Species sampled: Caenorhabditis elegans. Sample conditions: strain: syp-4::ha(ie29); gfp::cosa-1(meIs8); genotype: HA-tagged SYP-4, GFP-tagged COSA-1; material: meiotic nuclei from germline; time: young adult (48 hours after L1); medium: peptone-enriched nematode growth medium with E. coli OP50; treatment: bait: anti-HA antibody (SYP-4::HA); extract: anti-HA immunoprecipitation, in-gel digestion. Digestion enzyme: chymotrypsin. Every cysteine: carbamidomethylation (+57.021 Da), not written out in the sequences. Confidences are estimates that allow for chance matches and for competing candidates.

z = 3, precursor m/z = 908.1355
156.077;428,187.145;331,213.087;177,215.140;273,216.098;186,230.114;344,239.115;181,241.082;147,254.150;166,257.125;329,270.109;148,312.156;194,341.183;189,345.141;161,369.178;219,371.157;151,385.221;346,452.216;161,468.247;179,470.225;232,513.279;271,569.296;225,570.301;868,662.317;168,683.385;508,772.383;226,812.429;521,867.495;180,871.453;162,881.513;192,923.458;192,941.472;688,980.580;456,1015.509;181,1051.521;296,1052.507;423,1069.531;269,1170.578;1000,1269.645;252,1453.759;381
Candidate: ITGPDVVKAVTNEEVTQEELGGAKTH, 0.99
Modified residues: none
Elemental formula: C116H192N32O43
Calculated monoisotopic mass: 2721.3821 Da
Error: +0.9 ppm
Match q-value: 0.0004
Peak annotations: 156.077 = y1, 187.145 = a2, 213.087 = internal PD, 215.140 = b2, 216.098 = internal TN, 230.114 = internal TQ, 239.115 = y2-H2O, 254.150 = b3-H2O, 257.125 = y2, 270.109 = internal GPD, 312.156 = internal PDV, 345.141 = internal TNE, 369.178 = internal GPDV, 371.157 = internal TGPD, 385.221 = y3, 513.279 = y5, 570.301 = y6, 683.385 = y7, 812.429 = y8, 881.513 = b9, 923.458 = y9-H2O, 941.472 = y9, 980.580 = b10, 1051.521 = y10-H2O, 1052.507 = y10-NH3, 1069.531 = y10, 1170.578 = y11, 1269.645 = y12, 1453.759 = b14